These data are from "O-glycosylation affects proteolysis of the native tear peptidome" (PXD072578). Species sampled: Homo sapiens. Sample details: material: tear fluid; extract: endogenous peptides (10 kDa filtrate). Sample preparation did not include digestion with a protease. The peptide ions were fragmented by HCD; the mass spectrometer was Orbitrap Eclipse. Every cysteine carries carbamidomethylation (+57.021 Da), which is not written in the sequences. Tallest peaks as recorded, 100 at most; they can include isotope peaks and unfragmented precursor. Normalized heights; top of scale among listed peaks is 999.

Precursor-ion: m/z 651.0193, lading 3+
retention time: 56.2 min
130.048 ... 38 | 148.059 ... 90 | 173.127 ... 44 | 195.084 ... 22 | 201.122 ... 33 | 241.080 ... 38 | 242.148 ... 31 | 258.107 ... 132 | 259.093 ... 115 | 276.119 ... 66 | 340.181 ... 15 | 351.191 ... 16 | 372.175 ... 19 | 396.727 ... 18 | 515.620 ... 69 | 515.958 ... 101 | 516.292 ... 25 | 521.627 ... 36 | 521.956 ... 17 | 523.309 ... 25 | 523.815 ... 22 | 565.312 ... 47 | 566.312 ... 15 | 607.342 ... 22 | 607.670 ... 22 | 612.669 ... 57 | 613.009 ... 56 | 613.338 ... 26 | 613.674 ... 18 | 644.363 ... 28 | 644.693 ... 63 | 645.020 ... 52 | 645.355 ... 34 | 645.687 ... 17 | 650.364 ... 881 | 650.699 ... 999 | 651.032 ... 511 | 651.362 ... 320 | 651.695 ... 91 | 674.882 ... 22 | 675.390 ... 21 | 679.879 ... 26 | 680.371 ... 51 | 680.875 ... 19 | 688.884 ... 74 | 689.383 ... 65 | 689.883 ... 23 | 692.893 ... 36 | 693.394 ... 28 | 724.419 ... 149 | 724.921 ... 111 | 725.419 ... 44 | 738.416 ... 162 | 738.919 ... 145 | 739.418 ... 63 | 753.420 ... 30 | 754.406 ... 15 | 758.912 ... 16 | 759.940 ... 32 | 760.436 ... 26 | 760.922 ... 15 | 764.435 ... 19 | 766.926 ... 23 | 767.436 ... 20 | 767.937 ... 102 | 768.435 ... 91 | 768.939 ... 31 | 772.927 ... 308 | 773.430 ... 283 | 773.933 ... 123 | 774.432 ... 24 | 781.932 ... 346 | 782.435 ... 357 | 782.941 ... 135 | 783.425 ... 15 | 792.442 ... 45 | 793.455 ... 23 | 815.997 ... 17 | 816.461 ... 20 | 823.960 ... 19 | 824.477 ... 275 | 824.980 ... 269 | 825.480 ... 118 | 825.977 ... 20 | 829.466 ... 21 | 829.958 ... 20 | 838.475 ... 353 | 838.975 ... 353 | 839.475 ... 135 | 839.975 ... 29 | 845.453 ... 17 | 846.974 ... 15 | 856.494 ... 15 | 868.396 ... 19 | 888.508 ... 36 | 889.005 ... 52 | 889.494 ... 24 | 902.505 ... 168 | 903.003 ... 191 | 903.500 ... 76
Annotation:
m/z 148.059: y1
m/z 276.119: y2
m/z 680.371: y12 2+
m/z 195.084: b2
m/z 351.191: b3
m/z 340.181: b6 2+
m/z 792.442: b7
m/z 396.727: b7 2+
m/z 889.494: b8
m/z 523.309: b9 2+
m/z 688.884: b12 2+
m/z 738.416: b13 2+
m/z 781.932: b14 2+
m/z 838.475: b15 2+
m/z 902.505: b16 2+
m/z 130.048: y1-H2O
m/z 258.107: y2-H2O
m/z 259.093: y2-NH3
m/z 372.175: y3-NH3
m/z 679.879: b12-H2O 2+
m/z 772.927: b14-H2O 2+
m/z 829.466: b15-H2O 2+
m/z 173.127: int(LS-CO)
m/z 201.122: int(LS)
m/z 242.148: int(QL)
m/z 523.815: b9 2+ iso1
m/z 680.875: y12 2+ iso1
m/z 689.383: b12 2+ iso1
m/z 689.883: b12 2+ iso2
m/z 738.919: b13 2+ iso1
m/z 739.418: b13 2+ iso2
m/z 773.430: b14-H2O 2+ iso1
m/z 773.933: b14-H2O 2+ iso2
m/z 774.432: b14-H2O 2+ iso3
m/z 782.435: b14 2+ iso1
m/z 782.941: b14 2+ iso2
m/z 838.975: b15 2+ iso1
m/z 839.475: b15 2+ iso2
m/z 839.975: b15 2+ iso3
m/z 903.003: b16 2+ iso1
m/z 903.500: b16 2+ iso2
Peptide: GHRQLSLPRFPSVSLQE (prob. 99%)
Molecular formula: C86H139N27O25
Monoisotopic mass: 1950.0435 Da
Mass error: -3.8 ppm
Explained intensity: 45%
Backbone bonds with an ion: 12 of 16
Protein match: Proline-rich protein 4 (PRR4, Q16378)
Position in protein: 98-114
Protein's organism: Homo sapiens
Measured neutral mass: 1950.036 Da
Residues the ladder does not order: G1-H2, Q4-L5, F10-S12